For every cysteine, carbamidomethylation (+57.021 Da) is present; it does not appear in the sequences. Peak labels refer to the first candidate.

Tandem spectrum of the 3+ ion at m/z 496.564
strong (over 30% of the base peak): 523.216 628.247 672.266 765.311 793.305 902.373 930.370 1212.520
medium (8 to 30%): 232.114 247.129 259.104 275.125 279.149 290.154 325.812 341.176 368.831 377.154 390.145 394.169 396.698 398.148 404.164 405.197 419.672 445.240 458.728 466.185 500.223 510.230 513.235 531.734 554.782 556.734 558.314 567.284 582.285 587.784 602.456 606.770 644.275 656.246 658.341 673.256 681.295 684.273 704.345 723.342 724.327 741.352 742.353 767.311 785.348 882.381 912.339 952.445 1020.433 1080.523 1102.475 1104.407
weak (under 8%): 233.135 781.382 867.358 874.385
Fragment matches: b2 (259.104); y3-NH3 (341.176); b3 (390.145); int. MEH (398.148); int. EHH (404.164); y4 (445.240); b9-H2O²⁺ (556.734); y5 (558.314); y10-NH3²⁺ (606.770); a5 (628.247); b5 (656.246); a6 (765.311); b6 (793.305); a7 (902.373); b7-H2O (912.339); b7 (930.370); y9-H2O (1080.523)
Leading candidate: [Gln->pyro-Glu]-QFMEHHHLSPNK (98%)
PTMs: cyclisation to pyroglutamate on the N-terminus | Molecular formula: C66H94N20O18S | Theoretical neutral mass: 1486.6776 Da | Intensity explained: 46% | Bonds covered: 6 of 11 | Observed mass: 1486.670 Da | Order not fixed by the main ion series: Q1-F2, E4-H5, S9-K12

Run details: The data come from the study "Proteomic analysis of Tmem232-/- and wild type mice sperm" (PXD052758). organism=Mus musculus. The sample: material: sperm from caudal epididymis; time: 8 weeks old; multiplexed genotypes: Tmem232 knockout and wild type. Proteins were cut into peptides with trypsin. The instrument was timsTOF Pro. Peaks come from MaxQuant's processed lists, in which most multiply charged fragments are given as 1+.